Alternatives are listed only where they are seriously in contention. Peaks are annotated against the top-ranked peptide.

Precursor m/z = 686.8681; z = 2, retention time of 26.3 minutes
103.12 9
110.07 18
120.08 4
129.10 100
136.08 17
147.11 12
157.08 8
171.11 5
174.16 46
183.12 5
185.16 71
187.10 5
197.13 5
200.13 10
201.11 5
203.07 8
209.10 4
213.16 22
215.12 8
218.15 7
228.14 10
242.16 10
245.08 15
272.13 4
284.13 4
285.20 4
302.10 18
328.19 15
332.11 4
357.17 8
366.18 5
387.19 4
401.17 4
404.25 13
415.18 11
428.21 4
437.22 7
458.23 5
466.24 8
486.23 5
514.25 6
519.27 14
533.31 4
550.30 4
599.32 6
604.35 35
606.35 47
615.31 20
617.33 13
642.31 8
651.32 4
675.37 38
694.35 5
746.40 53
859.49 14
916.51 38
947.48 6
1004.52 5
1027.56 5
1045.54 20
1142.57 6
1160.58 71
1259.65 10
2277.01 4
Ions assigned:
y1-H2O	129.10
a2	185.16
int(DS)	203.07
b2	213.16
y2	218.15
int(AGV)	228.14
int(DEG)	302.10
b3	328.19
int(VDEG)	401.17
y4	404.25
int(DEGL)	415.18
b5	514.25
y5	519.27
y7	675.37
y8	746.40
y9	859.49
y10	916.51
y11-H2O	1027.56
y11	1045.54
y12-H2O	1142.57
y12	1160.58
y13	1259.65
Leading candidate: IVDEGLAGVDSVAK
ID confidence: almost certain
Also possible: none in contention
Modifications: none | Chemical formula: C59H101N15O22 | Theoretical neutral mass: 1371.7246 Da | Mass error: -2.1 ppm | Share of listed intensity explained: 57% | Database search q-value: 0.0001 | Precursor neutral mass: 1371.722 Da

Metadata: The proteins had been digested by trypsin.